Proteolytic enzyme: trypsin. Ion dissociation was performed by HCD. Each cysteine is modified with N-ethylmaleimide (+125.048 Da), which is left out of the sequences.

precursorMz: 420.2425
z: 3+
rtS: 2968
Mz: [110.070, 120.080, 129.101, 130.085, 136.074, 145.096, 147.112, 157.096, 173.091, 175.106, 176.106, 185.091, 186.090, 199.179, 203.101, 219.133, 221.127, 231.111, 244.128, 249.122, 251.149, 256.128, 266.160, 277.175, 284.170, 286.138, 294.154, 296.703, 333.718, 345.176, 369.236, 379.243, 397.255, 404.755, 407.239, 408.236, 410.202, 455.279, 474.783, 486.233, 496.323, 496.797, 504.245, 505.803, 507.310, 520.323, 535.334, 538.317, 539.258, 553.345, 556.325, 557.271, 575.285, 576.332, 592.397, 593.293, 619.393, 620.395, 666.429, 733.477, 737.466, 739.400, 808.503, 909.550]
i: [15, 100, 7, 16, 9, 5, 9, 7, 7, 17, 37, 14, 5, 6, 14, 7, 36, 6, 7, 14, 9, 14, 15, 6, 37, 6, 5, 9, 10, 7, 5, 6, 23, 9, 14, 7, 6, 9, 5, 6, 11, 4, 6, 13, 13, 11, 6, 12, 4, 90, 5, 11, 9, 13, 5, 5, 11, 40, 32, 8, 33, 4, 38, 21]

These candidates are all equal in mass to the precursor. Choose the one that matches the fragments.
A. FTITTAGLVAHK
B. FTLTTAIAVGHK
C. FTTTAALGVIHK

The answer is C.

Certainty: near certain
What each peak is: 147.112 y1, 284.170 y2, 397.255 y3, 496.323 y4, 553.345 y5, 277.175 y5++, 666.429 y6, 333.718 y6++, 737.466 y7, 369.236 y7++, 808.503 y8, 404.755 y8++, 909.550 y9, 455.279 y9++, 505.803 y10++, 556.325 y11++, 249.122 b2, 593.293 b6, 129.101 y1-H2O, 130.085 y1-NH3, 266.160 y2-H2O, 379.243 y3-H2O, 496.797 y10-H2O++, 231.111 b2-H2O, 504.245 b5-H2O, 575.285 b6-H2O, 221.127 a2, 145.096 int(TA-CO), 157.096 int(GV), 173.091 int(TA), 175.106 int(TT-CO), 185.091 int(TT-H2O), 203.101 int(TT), 244.128 int(TAA), 251.149 int(IH), 345.176 int(TTAA), 407.239 int(GVIH), 110.070 immonium H, 120.080 immonium F